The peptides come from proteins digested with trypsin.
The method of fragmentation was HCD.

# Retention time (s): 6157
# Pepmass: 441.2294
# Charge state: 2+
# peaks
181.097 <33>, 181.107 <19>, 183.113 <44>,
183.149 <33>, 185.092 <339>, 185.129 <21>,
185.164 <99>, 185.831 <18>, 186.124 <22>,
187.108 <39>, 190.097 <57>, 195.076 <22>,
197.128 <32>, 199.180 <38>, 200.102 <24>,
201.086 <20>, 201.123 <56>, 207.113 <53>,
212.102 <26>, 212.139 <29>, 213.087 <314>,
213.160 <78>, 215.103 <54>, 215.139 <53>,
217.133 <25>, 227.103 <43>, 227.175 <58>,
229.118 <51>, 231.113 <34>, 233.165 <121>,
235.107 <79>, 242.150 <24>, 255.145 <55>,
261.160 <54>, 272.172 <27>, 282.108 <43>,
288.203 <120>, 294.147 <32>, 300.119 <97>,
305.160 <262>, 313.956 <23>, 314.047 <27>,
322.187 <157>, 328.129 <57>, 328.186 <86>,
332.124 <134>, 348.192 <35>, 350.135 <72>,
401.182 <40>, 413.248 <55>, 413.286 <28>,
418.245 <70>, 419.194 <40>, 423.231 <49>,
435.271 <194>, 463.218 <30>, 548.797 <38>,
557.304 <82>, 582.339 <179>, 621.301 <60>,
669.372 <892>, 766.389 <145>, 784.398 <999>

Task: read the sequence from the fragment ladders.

Given a precursor m/z of 441.2294 and a charge of 2+, the neutral mass equals 880.444 Da.

In the y series, reading runs from the C-terminus and begins at water plus a proton (19.018):
y2 322.187: +303.169 = a gap, perhaps F + R
y3 435.271: +113.084 = L/I
y4 582.339: +147.068 = F
y5 669.372: +87.033 = S
y6 784.398: +115.026 = D
The last y ion falls 97.05 short of MH+, which corresponds to P

b series, N-terminal residue first, counted from a proton (1.007):
b2 213.087: +212.080 = a gap, perhaps D + P
b3 300.119: +87.032 = S

That gives PDSFL<gap 303.169>; these steps do not settle the rest. Any L could be I.

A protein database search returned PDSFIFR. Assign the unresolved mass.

The gap of 303.169 is FR, calculated 303.170.
Calculated mass 880.444 Da; observed 880.444 Da.

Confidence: 99%
Assignments: a2 185.092, b2-H2O 195.076, internal SF-CO 207.113, b2 213.087, internal FI-CO 233.165, internal SF 235.107, internal FI 261.160, b3-H2O 282.108, b3 300.119, y2-NH3 305.160, y2 322.187, internal DSF-H2O 332.124, internal SFI 348.192, internal DSF 350.135, y3-NH3 418.245, y3 435.271, internal DSFI 463.218, y4 582.339, y5 669.372, y6-H2O 766.389, y6 784.398